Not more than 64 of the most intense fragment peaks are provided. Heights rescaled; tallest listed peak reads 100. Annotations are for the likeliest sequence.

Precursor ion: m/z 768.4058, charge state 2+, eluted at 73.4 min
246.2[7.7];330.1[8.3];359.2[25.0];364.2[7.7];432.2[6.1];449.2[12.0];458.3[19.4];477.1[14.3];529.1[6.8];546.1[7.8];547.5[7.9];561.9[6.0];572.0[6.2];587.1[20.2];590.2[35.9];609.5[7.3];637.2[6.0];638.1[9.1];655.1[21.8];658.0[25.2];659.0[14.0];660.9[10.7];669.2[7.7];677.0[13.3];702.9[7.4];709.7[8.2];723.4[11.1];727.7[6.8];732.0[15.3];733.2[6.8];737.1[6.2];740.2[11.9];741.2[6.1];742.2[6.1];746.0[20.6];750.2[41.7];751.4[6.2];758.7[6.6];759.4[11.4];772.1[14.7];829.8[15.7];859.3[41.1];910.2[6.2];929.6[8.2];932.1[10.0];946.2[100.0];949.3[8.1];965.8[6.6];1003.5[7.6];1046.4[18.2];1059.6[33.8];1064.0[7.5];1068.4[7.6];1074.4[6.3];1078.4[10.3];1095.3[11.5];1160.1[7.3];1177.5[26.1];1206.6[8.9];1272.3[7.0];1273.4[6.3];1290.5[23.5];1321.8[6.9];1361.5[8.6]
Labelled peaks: y2 +AR 246.2; y3 +I 359.2; y4 +V 458.3; y5 +E 587.1; y6 +A 658.0; y7 +N 772.1; y8 +S 859.3; y9 +S 946.2; y10 +L 1059.6; y11 +F 1206.6; b3 +ITD 330.1; b4 +F 477.1; b5 +L 590.2; b6 +S 677.0; b9 +SNA 949.3; b10 +E 1078.4; b11 +V 1177.5; b12 +I 1290.5; b13 +A 1361.5; b5-H2O 572.0; a4 449.2; precursor-H2O++ 759.4; y6 13C 659.0
Interpretation: ITDFLSSNAEVIAR - secure, 99%
Chemical formula: C67H110N18O23
Theoretical neutral mass: 1534.7991 Da
Intensity explained: 55%
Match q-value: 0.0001
Observed mass: 1534.797 Da

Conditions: Enzyme: trypsin. The instrument was Orbitrap Fusion Lumos, and the fragmentation method was CID. Fragment m/z values are accurate only to about 0.5.